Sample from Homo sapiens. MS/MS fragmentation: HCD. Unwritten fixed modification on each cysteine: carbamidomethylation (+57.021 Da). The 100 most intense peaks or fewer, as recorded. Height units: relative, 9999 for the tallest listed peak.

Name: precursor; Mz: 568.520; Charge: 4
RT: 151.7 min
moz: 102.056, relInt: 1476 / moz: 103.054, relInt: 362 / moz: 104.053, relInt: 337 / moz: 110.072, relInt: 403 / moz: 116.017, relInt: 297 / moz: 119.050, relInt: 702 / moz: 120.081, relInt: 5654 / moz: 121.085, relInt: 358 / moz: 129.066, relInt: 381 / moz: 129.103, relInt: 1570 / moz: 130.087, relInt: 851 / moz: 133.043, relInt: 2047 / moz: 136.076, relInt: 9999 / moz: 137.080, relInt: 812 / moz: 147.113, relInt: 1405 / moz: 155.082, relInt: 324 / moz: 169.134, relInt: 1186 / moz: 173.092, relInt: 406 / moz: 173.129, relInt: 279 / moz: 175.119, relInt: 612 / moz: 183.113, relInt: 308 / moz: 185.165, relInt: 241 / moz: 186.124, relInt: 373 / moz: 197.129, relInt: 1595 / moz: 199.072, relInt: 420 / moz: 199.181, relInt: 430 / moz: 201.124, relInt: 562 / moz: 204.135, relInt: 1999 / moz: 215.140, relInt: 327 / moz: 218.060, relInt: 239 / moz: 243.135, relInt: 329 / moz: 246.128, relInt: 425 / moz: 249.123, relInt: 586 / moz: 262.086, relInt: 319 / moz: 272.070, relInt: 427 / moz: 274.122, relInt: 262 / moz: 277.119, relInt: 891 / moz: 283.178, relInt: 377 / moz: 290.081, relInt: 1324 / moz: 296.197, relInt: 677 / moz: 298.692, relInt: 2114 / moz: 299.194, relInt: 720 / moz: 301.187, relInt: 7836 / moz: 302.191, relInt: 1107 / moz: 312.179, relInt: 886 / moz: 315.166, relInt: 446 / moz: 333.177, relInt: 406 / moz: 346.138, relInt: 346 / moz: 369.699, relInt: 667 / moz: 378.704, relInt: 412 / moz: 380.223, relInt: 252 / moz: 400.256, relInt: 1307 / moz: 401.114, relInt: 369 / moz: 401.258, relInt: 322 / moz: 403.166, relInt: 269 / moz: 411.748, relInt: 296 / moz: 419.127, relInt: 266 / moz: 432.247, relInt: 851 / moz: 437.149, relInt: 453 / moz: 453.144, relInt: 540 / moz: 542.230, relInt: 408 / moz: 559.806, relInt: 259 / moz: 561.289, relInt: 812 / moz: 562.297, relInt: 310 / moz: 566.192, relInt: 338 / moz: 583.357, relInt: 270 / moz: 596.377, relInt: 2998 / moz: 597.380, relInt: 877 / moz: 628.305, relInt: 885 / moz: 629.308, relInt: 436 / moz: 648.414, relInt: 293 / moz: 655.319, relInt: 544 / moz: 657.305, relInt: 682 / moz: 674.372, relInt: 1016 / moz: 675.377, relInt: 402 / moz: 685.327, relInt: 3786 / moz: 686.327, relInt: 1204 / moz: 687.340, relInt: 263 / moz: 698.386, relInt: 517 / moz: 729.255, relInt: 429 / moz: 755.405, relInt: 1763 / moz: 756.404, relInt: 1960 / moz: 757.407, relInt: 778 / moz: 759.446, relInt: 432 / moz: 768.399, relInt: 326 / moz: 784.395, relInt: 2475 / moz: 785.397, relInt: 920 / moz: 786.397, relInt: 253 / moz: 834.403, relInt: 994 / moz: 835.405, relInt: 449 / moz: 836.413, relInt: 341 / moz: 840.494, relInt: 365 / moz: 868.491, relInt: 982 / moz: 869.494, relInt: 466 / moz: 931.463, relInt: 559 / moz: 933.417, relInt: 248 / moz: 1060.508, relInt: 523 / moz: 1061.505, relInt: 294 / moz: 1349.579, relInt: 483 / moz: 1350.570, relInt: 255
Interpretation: VREAGDGVFECEYYPVVPGK 0.90
Modified residues: only the fixed ones; Chemical formula: C102H151N25O32S; Share of listed intensity explained: 74%; Bond coverage: 12 of 19; Protein match: Filamin-C (FLNC, Q14315); Protein positions: 525-544; Stretches of unproven order: V1-D6, C11-E12, P15-V16
Annotation: 102.056 (immonium E) | 120.081 (immonium F) | 121.085 (immonium F iso1) | 129.066 (internal AG) | 129.103 (y(1)-H2O) | 130.087 (y(1)-NH3) | 133.043 (immonium C(cam)) | 136.076 (immonium Y) | 137.080 (immonium Y iso1) | 147.113 (y(1)) | 155.082 (internal PG) | 169.134 (internal PV-CO) | 186.124 (y(2)-H2O) | 197.129 (internal PV) | 204.135 (y(2)) | 249.123 (internal FE-CO) | 262.086 (internal EC-CO) | 272.070 (internal EC-H2O) | 277.119 (internal FE) | 283.178 (y(3)-H2O) | 290.081 (internal EC) | 296.197 (internal PVV) | 298.692 (y(6)++) | 299.194 (y(6)++ iso1) | 301.187 (y(3)) | 302.191 (y(3) iso1) | 380.223 (y(7)++) | 400.256 (y(4)) | 401.114 (internal ECE-H2O) | 401.258 (y(4) iso1) | 419.127 (internal ECE) | 437.149 (internal FEC) | 453.144 (internal CEY) | 566.192 (internal FECE) | 596.377 (y(6)) | 597.380 (y(6) iso1) | 628.305 (b(6)) | 629.308 (b(6) iso1) | 685.327 (b(7)) | 686.327 (b(7) iso1) | 756.404 (a(8)) | 757.407 (a(8) iso1) | 759.446 (y(7)) | 784.395 (b(8)) | 785.397 (b(8) iso1) | 786.397 (b(8) iso2) | 931.463 (b(9)) | 1060.508 (b(10)) | 1061.505 (b(10) iso1) | 1349.579 (b(12))